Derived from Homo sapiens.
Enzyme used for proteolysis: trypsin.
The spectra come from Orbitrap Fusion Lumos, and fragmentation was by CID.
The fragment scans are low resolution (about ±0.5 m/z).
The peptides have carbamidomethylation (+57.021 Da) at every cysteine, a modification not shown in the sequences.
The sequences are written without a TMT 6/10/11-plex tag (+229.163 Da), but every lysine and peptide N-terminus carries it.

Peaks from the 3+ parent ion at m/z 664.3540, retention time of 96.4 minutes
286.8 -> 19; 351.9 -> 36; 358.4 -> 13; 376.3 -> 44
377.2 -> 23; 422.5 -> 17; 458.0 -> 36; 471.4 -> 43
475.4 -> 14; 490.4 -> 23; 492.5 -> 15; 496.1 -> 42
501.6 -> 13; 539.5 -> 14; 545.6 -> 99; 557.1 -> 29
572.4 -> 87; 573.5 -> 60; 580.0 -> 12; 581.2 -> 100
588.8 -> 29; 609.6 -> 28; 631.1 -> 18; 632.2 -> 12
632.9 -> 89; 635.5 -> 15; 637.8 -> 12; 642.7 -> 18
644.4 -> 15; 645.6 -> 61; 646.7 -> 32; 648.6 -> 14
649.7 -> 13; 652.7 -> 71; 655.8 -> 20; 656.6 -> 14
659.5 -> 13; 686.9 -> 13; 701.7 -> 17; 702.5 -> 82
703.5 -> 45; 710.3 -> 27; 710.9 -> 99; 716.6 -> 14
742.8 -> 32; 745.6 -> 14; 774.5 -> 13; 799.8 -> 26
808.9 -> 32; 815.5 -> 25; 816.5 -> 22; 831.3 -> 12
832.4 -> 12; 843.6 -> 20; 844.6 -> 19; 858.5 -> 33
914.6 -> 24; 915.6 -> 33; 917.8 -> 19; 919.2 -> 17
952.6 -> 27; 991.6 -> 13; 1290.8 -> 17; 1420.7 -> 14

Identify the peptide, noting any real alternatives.
1. EWNGVVSESDSPVK, high

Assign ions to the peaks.
ion	m/z
y3^2+	286.8
y1-H2O	358.4
y1	376.3
y2	475.4
b7-H2O^2+	492.5
y7^2+	496.1
b7^2+	501.6
y8^2+	539.5
b8-H2O^2+	557.1
y3	572.4
y9-H2O^2+	580.0
y9^2+	588.8
b9^2+	609.6
y4	659.5
b11^2+	710.3
y5	774.5
b13^2+	808.9
b5	815.5
y6-H2O	843.6
b6	914.6

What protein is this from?
DNA ligase 1 (LIG1, P18858), residues 41 to 54.

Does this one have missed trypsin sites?
Zero missed sites.

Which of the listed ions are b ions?
b5, b6, b7, b9, b11 and b13.

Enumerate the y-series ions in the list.
y1, y2, y3, y4, y5, y7, y8 and y9.